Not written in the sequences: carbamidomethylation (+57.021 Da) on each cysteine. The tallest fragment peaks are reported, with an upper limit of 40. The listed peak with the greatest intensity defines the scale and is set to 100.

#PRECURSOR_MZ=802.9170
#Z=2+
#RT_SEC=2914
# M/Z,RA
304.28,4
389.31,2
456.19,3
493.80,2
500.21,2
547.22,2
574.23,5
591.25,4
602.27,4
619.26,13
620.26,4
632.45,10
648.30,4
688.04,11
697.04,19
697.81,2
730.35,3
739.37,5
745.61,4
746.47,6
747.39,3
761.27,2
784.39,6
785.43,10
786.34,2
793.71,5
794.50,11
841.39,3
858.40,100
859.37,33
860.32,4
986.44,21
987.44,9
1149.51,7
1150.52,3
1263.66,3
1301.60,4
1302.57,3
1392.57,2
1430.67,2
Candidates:
1. LVENYKPLTNEER: 99%
Chemical formula: C70H113N19O24
Monoisotopic mass: 1603.8206 Da
Error: -0.7 ppm
Intensity explained: 83%
Bonds covered: 11 of 12
Organism: Magallana gigas
Order not fixed by the main ion series: N10-E11
Fragment matches: 304.28 = y2; 547.22 = y4; 648.30 = y5; 761.27 = y6; 858.40 = y7; 986.44 = y8; 493.80 = y8²⁺; 1149.51 = y9; 1263.66 = y10; 632.45 = y10²⁺; 1392.57 = y11; 697.04 = y11²⁺; 746.47 = y12²⁺; 456.19 = b4; 619.26 = b5; 747.39 = b6; 1301.60 = b11; 1430.67 = b12; 841.39 = y7-NH3; 688.04 = y11-H2O²⁺; 602.27 = b5-NH3; 730.35 = b6-NH3; 591.25 = a5; 620.26 = b5 isotope; 859.37 = y7 isotope; 987.44 = y8 isotope; 1150.52 = y9 isotope; 1302.57 = b11 isotope

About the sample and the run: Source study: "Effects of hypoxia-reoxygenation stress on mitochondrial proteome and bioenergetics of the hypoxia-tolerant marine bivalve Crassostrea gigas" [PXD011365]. This one is from Magallana gigas. Digestion protease: trypsin. The method of fragmentation was CID. Fragment tolerance: 0.5 m/z.